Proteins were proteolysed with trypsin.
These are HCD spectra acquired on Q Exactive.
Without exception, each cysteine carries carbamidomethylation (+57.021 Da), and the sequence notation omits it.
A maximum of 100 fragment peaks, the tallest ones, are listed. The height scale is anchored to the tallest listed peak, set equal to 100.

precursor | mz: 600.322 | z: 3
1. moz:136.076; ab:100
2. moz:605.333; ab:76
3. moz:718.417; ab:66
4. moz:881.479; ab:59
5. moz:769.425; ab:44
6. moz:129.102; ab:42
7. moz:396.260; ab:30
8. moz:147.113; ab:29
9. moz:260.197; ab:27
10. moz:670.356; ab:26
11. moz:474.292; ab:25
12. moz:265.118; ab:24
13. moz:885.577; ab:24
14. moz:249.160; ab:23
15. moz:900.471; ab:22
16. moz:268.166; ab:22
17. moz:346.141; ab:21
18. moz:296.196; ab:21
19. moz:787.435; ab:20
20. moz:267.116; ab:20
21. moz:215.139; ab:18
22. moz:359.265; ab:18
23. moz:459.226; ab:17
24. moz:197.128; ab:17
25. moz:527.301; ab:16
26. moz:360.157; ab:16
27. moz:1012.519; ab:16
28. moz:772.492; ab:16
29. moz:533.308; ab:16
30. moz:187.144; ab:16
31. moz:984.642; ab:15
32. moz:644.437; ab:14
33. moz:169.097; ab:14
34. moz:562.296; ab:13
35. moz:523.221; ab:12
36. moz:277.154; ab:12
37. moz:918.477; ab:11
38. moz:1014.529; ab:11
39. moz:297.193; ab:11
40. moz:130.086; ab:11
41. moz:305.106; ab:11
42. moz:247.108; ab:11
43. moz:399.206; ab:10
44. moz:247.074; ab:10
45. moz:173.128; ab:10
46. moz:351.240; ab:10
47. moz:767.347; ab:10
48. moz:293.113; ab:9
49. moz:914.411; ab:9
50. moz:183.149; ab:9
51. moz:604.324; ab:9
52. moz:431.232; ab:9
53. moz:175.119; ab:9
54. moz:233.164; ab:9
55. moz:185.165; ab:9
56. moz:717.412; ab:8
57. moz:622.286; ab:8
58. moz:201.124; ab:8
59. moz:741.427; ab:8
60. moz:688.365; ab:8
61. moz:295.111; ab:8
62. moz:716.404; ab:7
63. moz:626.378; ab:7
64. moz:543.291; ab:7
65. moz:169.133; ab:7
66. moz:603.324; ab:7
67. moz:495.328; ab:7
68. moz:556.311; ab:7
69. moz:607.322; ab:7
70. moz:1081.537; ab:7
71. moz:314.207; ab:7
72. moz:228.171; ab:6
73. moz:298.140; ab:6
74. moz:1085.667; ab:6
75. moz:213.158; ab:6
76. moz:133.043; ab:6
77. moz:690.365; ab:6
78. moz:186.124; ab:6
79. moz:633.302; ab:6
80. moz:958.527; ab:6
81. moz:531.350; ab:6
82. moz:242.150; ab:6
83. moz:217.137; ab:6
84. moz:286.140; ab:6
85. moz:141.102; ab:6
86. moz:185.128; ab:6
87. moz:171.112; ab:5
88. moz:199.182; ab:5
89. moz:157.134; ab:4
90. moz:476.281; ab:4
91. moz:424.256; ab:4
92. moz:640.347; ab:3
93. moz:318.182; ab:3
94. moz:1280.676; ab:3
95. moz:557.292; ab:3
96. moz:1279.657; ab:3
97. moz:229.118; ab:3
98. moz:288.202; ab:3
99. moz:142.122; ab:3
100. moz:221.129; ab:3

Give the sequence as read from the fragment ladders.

From precursor m/z 600.322 and charge 3+, the neutral mass comes to 1797.944 Da.

y ions read from the C-terminal end; the starting point is water plus a proton (19.018):
y1 147.113: +128.095 = K
y2 260.197: +113.084 = L/I
y3 359.265: +99.068 = V
y4 474.292: +115.027 = D
y5 605.333: +131.041 = M
y6 718.417: +113.084 = L/I
y7 881.479: +163.062 = Y
y8 1012.519: +131.040 = M
Step from the final y ion to the whole peptide (MH+): 786.43 = a gap that this step does not resolve

The b ladder begins at 1.007 (a proton) and is read from the N-terminus:
b2 293.113: +292.106 = tentatively E + Y, order unknown
b? 688.365: +395.252 = a gap that this step does not resolve
b? 787.435: +99.070 = V
b? 918.477: +131.042 = M
b? 1081.537: +163.060 = Y

Sequence with mass gaps: {292.106}{395.252}VMYLMDVLK. L stands for leucine or isoleucine, which have the same mass.

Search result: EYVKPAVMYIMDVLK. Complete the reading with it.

EY accounts for the 292.106 gap (calc. 292.106).
VKPA accounts for the 395.252 gap (calc. 395.253).
Whole peptide: calculated 1797.941 Da, measured 1797.944.

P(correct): 99%
Interpreted peaks: 129.10: y1-H2O; 130.09: y1-NH3; 136.08: imm(Y); 141.10: int. PA-CO; 147.11: y1; 169.10: int. PA; 171.11: int. AV; 185.17: int. VL-CO; 213.16: int. VL; 228.17: int. VK; 247.07: int. MD; 249.16: int. YI-CO; 260.20: y2; 265.12: a2; 267.12: int. MY-CO; 268.17: int. PAV; 277.15: int. YI; 293.11: b2; 295.11: int. MY; 297.19: int. KPA; 346.14: int. MDV; 359.27: y3; 360.16: int. IMD; 396.26: int. VKPA; 399.21: int. PAVM; 459.23: int. IMDV; 474.29: y4; 523.22: int. YIMD; 605.33: y5; 640.35: y11(2+); 670.36: b6-H2O; 688.37: b6; 718.42: y6; 769.43: b7-H2O; 787.44: b7; 881.48: y7; 900.47: b8-H2O; 918.48: b8; 1012.52: y8; 1081.54: b9